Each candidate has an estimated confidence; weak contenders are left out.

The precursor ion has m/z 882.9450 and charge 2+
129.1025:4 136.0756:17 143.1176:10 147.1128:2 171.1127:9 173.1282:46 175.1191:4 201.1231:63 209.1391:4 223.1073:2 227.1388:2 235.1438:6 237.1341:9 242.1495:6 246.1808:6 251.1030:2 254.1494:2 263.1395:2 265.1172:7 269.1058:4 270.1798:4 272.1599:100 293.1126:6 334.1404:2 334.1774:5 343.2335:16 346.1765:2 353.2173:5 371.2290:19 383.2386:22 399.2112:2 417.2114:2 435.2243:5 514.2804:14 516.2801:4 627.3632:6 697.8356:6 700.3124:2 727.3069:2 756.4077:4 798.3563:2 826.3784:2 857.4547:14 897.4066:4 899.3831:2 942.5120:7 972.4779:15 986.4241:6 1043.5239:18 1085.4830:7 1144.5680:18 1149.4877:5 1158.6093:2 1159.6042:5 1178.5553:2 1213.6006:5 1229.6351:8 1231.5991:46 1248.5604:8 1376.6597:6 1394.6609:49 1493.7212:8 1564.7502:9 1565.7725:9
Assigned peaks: 272.16 (b3), 201.12 (b2), 1394.66 (y12), 173.13 (a2), 1231.60 (y11), 383.24 (y3), 371.23 (b4), 1043.52 (y9), 1144.57 (y10), 136.08 (Y immonium), 343.23 (a4), 972.48 (y8), 857.45 (y7), 514.28 (y4), 143.12 (int VA-CO), 171.11 (int VA), 237.13 (int HV), 1493.72 (y13), 246.18 (y2), 1376.66 (y12-H2O), 627.36 (y5), 235.14 (int VY-CO), 697.84 (y12^2), 353.22 (b4-H2O), 334.18 (int AVY), 756.41 (y6), 516.28 (b5-H2O), 209.14 (int HV-CO), 129.10 (y1-H2O), 269.11 (int MH), 270.18 (int VAV), 263.14 (int VY), 254.15 (b3-H2O), 251.10 (int YS), 223.11 (int YS-CO), 147.11 (y1)
Putative peptide: TVAVYSTADTELMHVK
Posterior probability: 0.99
Modifications: none
Formula: C77H125N19O26S
Precursor mass error: -0.5 ppm
Intensity explained: 82%
Backbone bonds with an ion: 14 of 15
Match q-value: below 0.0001
Observed mass: 1763.875 Da
Stretches of unproven order: T1-V2

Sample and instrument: The protease used was trypsin. Spectra from Q Exactive.